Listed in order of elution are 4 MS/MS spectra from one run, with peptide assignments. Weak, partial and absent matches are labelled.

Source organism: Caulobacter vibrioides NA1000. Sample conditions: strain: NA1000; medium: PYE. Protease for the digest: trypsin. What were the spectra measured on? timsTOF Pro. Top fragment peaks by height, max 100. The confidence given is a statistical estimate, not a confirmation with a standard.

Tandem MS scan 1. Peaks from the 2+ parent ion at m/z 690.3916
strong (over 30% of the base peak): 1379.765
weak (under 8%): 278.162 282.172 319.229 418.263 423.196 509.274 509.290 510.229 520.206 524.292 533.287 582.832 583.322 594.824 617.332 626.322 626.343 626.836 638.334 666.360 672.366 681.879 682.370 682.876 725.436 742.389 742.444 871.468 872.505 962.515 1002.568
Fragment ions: [(418.263, "y4"), (742.444, "y7 +PVQ"), (533.287, "y9²⁺ +H[+57.0215]E"), (582.832, "y10²⁺ +V"), (626.343, "y11²⁺ +S"), (509.290, "b4"), (638.334, "b5 +E"), (962.515, "b8 +PVQ"), (617.332, "b11²⁺ +TGL"), (725.436, "y7-NH3"), (524.292, "y9-H2O²⁺"), (681.879, "prec-NH3²⁺")]
First choice: KSVH[+57.0215]EPVQTGLK
ID confidence: 40%
Also possible: something else [60%]

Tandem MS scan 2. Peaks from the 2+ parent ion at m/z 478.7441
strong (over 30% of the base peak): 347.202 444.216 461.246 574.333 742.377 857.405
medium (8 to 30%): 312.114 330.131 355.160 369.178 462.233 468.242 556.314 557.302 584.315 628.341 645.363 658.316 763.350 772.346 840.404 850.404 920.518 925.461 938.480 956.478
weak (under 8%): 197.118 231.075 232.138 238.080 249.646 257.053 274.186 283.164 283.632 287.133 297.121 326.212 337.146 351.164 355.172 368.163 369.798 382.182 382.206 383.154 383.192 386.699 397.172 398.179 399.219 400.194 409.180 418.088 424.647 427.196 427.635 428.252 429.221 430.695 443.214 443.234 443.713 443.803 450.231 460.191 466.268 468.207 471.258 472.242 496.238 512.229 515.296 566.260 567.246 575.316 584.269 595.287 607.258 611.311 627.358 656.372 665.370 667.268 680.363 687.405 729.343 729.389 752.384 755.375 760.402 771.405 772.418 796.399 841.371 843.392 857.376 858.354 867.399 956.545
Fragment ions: [(347.202, "y3 +ATR"), (461.246, "y4 +N"), (574.333, "y5 +L"), (645.363, "y6 +A"), (742.377, "y7 +D[-18.0106]"), (857.405, "y8 +D"), (312.114, "b3 +VDD[-18.0106]"), (383.154, "b4 +A"), (496.238, "b5 +L"), (443.234, "y4-H2O"), (444.216, "y4-NH3"), (556.314, "y5-H2O"), (557.302, "y5-NH3"), (627.358, "y6-H2O"), (628.341, "y6-NH3"), (355.160, "a4"), (468.242, "a5"), (956.478, "prec"), (287.133, "internal NAT"), (397.172, "internal DD[-18.0106]AL")]
First choice: VDD[-18.0106]ALNATR
ID confidence: 90%
Also possible: none in contention
Stretches of unproven order: A7-R9

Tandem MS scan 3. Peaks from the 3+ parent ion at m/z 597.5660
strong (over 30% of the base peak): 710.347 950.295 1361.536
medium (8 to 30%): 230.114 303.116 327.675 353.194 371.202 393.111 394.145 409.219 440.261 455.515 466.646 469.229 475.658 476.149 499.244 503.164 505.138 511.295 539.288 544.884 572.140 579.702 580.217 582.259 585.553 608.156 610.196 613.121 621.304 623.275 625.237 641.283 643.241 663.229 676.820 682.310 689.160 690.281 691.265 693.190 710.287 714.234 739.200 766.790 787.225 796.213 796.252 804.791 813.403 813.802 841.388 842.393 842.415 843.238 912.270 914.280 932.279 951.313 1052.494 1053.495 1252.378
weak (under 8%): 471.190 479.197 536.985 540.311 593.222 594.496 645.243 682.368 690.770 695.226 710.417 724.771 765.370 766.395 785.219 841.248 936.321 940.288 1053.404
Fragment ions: [(608.156, "y5"), (739.200, "y6 +M"), (796.213, "y7 +G"), (950.295, "y9 +PG"), (1252.378, "y13"), (371.202, "b5"), (539.288, "b7 +PA"), (710.347, "b10 +GGG"), (841.388, "b11 +M"), (1052.494, "b14 +PGG"), (690.281, "b17²⁺ +MGD[+23.9581]"), (394.145, "y3-H2O"), (932.279, "y9-H2O"), (353.194, "b5-H2O"), (1361.536, "b17-H2O"), (804.791, "b19-NH3²⁺"), (511.295, "a7"), (813.403, "a11")]
First choice: KGGGAPAGGGMPGGMGDMDF plus an aluminium ion in place of three protons (+23.958 Da), site not determined
ID confidence: 40%
Also possible: something else [60%]

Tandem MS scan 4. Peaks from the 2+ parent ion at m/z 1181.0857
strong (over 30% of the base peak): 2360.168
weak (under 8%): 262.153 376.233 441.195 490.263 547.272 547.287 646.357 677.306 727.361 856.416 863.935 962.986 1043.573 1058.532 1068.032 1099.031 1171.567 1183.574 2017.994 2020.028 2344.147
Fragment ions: [(262.153, "y2 +SR"), (490.263, "y4 +DI"), (547.287, "y5 +G"), (646.357, "y6 +V"), (1043.573, "y10"), (727.361, "b7"), (856.416, "b8 +Q[+0.9840]"), (1058.532, "y21-H2O²⁺")]
First choice: LNDPSSIQ[+0.9840]GGFNSGNLLVGDISR
ID confidence: 45%
Also possible: LN[+0.9840]DPSSIQGGFNSGNLLVGDISR [30%]; LNDPSSIQGGFN[+0.9840]SGNLLVGDISR [5%]; something else [20%]